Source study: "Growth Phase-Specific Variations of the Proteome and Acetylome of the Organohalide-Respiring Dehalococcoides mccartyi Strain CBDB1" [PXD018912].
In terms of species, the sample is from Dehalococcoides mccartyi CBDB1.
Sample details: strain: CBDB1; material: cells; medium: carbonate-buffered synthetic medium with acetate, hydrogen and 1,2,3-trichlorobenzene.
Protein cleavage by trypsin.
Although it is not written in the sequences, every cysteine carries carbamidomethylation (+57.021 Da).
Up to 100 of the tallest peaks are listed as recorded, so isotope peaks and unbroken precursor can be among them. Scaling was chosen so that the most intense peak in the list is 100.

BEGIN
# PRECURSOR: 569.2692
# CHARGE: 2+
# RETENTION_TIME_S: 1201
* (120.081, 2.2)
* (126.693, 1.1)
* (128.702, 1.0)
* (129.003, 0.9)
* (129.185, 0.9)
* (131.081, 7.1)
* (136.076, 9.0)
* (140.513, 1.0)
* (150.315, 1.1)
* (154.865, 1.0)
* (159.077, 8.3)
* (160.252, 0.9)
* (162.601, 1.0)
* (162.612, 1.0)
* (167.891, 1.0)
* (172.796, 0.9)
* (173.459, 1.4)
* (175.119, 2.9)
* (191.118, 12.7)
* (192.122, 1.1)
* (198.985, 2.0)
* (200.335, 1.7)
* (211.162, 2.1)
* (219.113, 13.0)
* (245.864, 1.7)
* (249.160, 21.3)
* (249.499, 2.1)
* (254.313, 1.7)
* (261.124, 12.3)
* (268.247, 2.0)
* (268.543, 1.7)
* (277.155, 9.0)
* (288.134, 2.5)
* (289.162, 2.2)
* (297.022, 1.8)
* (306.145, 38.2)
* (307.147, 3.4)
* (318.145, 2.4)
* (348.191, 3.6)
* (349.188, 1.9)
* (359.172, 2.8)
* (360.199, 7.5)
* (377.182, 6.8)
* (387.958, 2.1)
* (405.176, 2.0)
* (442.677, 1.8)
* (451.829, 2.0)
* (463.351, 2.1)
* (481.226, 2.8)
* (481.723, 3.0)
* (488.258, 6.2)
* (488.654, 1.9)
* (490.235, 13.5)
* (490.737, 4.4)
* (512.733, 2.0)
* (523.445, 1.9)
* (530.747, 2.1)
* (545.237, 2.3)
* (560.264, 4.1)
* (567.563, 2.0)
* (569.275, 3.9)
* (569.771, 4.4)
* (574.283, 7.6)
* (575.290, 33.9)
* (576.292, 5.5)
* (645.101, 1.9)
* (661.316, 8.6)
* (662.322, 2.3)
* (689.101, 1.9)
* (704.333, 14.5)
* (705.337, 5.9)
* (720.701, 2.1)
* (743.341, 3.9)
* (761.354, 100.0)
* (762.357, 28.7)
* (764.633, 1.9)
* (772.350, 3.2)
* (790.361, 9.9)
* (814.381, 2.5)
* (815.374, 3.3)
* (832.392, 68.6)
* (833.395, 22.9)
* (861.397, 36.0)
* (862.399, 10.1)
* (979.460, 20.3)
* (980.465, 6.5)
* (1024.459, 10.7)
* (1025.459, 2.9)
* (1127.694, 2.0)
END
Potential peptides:
- SAFAGESQANR, 99%
Mods: none | Formula: C46H72N16O18 | Intensity explained: 68% | Protein match: Rubrerythrin (cbdbA358, A0A916KLW9) | Residues: 3-13 | Precursor neutral mass: 1136.524 Da | Stretches of unproven order: S1-A2
Fragment ions:
120.081 → imm(F)
131.081 → a2
159.077 → b2
175.119 → y1
191.118 → internal-AF-28
192.122 → internal-AF-28+i
219.113 → internal-AF
288.134 → b3-18
289.162 → y2
306.145 → b3
307.147 → b3+i
349.188 → a4
359.172 → b4-18
360.199 → y3
377.182 → b4
405.176 → internal-FAGE
481.226 → y9-18^2
481.723 → y9-17^2
488.258 → y4
490.235 → y9^2
490.737 → y9^2+i
545.237 → b6-18
560.264 → parent-18^2
575.290 → y5
576.292 → y5+i
704.333 → y6
705.337 → y6+i
743.341 → y7-18
761.354 → y7
762.357 → y7+i
814.381 → y8-18
832.392 → y8
833.395 → y8+i
979.460 → y9
980.465 → y9+i
Likely co-fragmented peptide: IYAESPSQDK (2+), giving b2 277.155, b3 348.191, y5 574.283, b6 661.316, y7 790.361, y8 861.397, y9 1024.459